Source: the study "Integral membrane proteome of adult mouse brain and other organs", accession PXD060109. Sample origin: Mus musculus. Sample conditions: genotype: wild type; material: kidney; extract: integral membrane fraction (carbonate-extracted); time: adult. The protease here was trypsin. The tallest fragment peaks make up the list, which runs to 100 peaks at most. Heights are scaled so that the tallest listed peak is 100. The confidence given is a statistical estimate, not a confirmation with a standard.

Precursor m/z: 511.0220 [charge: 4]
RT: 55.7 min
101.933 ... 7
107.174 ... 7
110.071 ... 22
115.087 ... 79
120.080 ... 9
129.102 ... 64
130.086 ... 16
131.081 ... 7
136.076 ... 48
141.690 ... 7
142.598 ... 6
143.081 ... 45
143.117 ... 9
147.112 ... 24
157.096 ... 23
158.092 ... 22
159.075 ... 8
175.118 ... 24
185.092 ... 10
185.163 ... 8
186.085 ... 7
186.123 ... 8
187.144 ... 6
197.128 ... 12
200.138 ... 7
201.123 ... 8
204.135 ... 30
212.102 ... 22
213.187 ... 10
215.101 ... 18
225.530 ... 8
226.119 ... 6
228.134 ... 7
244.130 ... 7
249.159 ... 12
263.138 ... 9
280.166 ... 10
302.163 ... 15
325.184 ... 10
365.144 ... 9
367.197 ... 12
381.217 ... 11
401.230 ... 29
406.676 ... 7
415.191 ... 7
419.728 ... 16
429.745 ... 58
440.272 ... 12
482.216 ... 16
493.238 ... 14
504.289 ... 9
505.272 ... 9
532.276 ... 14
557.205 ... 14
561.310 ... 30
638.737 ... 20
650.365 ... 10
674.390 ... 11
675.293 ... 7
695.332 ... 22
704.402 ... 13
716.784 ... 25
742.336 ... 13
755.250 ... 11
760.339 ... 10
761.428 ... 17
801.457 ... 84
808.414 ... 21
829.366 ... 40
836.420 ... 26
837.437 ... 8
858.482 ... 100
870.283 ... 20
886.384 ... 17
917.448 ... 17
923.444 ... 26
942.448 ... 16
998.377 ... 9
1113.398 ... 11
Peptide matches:
1) AASGTKEDPNLVPSISNK[Carbamidomethyl]R, 35%
2) none of these, 65%
Assigned peaks:
ion	m/z
y7	858.482
a2	115.087
y7(2+)	429.745
b2	143.081
y4	561.310
y1	175.118
b3-H2O	212.102
y1-NH3	158.092
y6	761.428
b8-H2O	742.336
y5	674.390
y6(2+)	381.217
internal PNL	325.184
b8	760.339